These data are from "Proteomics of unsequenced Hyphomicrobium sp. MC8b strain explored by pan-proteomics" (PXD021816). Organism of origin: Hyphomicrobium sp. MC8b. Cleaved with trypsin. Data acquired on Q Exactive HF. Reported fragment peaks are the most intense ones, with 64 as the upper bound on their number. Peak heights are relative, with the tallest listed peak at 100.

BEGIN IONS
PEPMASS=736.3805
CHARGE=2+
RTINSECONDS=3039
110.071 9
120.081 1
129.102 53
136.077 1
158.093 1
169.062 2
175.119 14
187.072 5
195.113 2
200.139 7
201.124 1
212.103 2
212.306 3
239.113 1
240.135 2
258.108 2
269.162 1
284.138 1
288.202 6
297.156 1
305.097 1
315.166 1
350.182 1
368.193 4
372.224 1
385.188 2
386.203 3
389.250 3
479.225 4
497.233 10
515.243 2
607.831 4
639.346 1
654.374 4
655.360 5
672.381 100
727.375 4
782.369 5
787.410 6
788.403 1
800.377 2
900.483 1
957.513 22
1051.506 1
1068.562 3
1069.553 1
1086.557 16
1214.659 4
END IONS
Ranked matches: none found